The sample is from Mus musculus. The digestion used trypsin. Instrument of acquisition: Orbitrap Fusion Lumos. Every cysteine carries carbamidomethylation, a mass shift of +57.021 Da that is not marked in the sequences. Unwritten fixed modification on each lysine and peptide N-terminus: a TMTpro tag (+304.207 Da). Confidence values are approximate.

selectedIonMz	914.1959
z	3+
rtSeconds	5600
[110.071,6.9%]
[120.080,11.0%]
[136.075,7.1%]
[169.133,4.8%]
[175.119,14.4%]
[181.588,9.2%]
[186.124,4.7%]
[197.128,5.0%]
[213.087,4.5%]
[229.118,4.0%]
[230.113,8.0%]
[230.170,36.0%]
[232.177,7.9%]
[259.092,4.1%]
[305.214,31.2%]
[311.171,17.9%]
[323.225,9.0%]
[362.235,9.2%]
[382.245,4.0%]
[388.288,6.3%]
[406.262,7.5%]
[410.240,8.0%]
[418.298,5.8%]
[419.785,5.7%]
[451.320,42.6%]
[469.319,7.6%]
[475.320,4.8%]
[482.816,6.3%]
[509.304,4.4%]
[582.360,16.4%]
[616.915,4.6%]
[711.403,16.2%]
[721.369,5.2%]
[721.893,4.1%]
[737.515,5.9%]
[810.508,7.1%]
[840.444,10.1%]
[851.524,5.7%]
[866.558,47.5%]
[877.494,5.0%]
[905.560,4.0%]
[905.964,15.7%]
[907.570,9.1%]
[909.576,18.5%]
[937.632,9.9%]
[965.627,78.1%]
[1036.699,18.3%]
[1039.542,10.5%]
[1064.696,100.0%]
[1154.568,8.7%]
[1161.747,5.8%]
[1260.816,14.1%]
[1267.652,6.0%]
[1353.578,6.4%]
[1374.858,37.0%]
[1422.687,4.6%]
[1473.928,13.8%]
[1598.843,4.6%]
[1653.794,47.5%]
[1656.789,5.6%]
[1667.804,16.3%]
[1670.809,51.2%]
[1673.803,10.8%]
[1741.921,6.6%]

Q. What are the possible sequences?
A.
- KEVVPVNVLDAQEEMK, confident, 99%

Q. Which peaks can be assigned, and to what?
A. 169.133 = int(VP-28), 197.128 = int(VP), 229.118 = int(EV), 259.092 = int(EE), 305.214 = intact tag, 311.171 = int(PVN), 410.240 = int(VPVN), 451.320 = y1, 582.360 = y2, 711.403 = y3, 737.515 = b1, 840.444 = y4, 851.524 = b10^2, 866.558 = b2, 937.632 = a3, 965.627 = b3, 1036.699 = a4, 1039.542 = y6, 1064.696 = b4, 1154.568 = y7, 1161.747 = b5, 1260.816 = b6, 1267.652 = y8, 1374.858 = b7, 1473.928 = b8

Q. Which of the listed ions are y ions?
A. y1, y2, y3, y4, y6, y7 and y8.

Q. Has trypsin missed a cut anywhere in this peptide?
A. The missed-cleavage count is 1, with no cut after K1.

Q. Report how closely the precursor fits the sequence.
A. The error is -0.1 ppm, given a calculated m/z of 914.1960.

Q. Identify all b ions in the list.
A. b1, b2, b3, b4, b5, b6, b7, b8 and b10.